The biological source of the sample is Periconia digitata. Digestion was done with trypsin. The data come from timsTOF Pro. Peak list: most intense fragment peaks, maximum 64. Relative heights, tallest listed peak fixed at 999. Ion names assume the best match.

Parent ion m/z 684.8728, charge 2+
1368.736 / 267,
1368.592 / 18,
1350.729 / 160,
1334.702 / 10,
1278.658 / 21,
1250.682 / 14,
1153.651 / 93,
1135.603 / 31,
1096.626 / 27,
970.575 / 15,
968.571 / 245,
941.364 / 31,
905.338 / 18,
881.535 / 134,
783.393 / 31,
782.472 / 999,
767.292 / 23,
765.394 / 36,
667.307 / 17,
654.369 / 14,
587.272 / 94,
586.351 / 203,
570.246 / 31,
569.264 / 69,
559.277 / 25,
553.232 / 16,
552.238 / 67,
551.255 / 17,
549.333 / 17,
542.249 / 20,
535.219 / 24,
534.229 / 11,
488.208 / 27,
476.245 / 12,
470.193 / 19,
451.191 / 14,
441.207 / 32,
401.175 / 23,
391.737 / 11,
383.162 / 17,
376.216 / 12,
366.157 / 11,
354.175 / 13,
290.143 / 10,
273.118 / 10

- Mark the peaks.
  b3: 273.118
y4: 376.216
b4-H2O: 383.162
y8^2+: 391.737
b4: 401.175
b5-H2O: 470.193
b5: 488.208
int(PVPIAA): 549.333
a6: 559.277
b6-H2O: 569.264
b6-NH3: 570.246
y6: 586.351
b6: 587.272
y8: 782.472
b8: 783.393
y9: 881.535
y10: 968.571
y11: 1096.626
b12: 1135.603
y12: 1153.651
prec: 1368.736

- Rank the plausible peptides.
  TNGQSVPVPIAASK
P(correct): 99%

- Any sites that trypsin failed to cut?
  No.

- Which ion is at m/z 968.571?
  The ion at m/z 968.571 is y10, corresponding to the last 10 residues (SVPVPIAASK), charge 1+.

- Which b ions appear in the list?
  b3, b4, b5, b6, b8 and b12.

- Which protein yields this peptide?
  KOW domain-containing protein (PDIGIT_LOCUS843, A0A9W4XGM4), residues 90 to 103.